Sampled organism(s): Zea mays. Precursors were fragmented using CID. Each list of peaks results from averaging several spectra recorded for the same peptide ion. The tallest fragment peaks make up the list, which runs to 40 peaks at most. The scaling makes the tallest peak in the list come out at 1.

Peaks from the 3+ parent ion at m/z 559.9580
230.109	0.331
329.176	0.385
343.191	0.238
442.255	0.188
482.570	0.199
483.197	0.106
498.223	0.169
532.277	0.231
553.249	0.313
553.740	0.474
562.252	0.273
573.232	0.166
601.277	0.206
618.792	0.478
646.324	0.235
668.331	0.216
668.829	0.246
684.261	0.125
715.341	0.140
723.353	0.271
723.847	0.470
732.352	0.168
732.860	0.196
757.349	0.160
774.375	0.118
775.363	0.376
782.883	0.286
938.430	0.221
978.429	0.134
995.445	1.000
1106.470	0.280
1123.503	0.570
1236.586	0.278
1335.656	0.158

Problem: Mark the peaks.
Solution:
532.277 y4
646.324 y5
775.363 y6
938.430 y7
995.445 y8
498.223 y8++
1123.503 y9
562.252 y9++
1236.586 y10
618.792 y10++
1335.656 y11
668.331 y11++
732.352 y12++
782.883 y13++
343.191 b3
442.255 b4
757.349 y6-H2O
978.429 y8-NH3
1106.470 y9-NH3
553.249 y9-H2O++
553.740 y9-NH3++
723.353 y12-H2O++
723.847 y12-NH3++
774.375 y13-NH3++
230.109 internal TQ
329.176 internal TQV
668.829 y11++ isotope
732.860 y12++ isotope

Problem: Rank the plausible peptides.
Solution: ITQVIQGYENHTFK [almost certain, 99%]

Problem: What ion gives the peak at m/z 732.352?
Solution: Peak m/z 732.352 -> y12++: the last 12 residues (QVIQGYENHTFK), charge 2+.

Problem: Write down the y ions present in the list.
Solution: y4, y5, y6, y7, y8, y9, y10, y11, y12 and y13.

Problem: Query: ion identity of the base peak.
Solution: Identity of m/z 995.445: y8 - the last 8 residues (GYENHTFK), charge 1+.